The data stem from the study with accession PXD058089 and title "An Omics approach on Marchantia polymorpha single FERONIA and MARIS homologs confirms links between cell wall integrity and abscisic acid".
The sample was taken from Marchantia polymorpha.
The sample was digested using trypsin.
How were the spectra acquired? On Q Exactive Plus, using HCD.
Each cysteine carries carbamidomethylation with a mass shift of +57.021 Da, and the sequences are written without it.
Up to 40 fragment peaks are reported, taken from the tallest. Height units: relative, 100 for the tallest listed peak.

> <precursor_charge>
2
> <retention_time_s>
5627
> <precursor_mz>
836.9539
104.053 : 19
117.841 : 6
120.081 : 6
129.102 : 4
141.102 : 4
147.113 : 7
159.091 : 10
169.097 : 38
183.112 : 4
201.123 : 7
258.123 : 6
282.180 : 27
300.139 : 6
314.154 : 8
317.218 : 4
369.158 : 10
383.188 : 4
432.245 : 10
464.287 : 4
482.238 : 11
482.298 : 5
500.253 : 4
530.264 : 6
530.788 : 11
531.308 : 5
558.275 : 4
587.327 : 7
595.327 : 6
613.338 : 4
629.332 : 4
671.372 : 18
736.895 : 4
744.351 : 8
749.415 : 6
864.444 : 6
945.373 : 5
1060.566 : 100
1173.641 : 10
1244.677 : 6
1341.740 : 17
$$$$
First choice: LSMPALPVDAFVN[+0.9840]AVK
Confidence: 99%
Modifications: deamidation on N13; Bond coverage: 11 of 15; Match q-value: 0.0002; Protein match: Branched-chain-amino-acid aminotransferase (AXG93_3719s1140, A0A176VQ00); Species: Marchantia polymorpha
Annotated peaks: 104.05 = immonium M; 120.08 = immonium F; 129.10 = y1-H2O; 141.10 = PA-CO internal; 147.11 = y1; 169.10 = PA internal; 183.11 = b2-H2O; 201.12 = b2; 282.18 = PAL internal; 300.14 = MPA internal; 314.15 = b3-H2O; 317.22 = y3; 432.25 = y4; 482.24 = b5-H2O; 500.25 = b5; 530.26 = PVDAF internal; 530.79 = y10(2+); 531.31 = y5; 587.33 = y11(2+); 595.33 = b6-H2O; 613.34 = b6; 629.33 = PVDAFV internal; 671.37 = y13(2+); 736.90 = y14(2+); 749.42 = y7; 864.44 = y8; 1060.57 = y10; 1173.64 = y11; 1244.68 = y12; 1341.74 = y13